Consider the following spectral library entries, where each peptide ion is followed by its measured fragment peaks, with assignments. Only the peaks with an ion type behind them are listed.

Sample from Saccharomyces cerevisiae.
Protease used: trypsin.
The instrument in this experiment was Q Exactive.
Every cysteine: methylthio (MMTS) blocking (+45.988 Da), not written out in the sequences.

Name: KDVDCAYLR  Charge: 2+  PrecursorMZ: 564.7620
1000.42 (1000) "y8"
885.40 (583) "y7"
786.33 (436) "y6"
671.30 (423) "y5"
175.12 (293) "y1"
556.25 (117) "parent-NH3 2+"
136.08 (97) "imm(Y)"
522.31 (61) "y4"
451.27 (51) "y3"
343.20 (43) "b3"
271.18 (43) "y2-NH3"
Confidence in the match: very high, 99%

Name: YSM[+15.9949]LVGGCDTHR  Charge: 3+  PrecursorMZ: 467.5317
791.29 (1000) "y7"
890.36 (419) "y8"
175.12 (389) "y1"
413.23 (266) "y3"
396.15 (176) "y7 2+"
223.11 (164) "a2"
445.68 (140) "y8 2+"
312.18 (139) "y2"
1003.45 (133) "y9"
348.16 (102) "int. SM[+15.9949]L"
110.07 (90) "imm(H)"
Confidence in the match: very high, 98%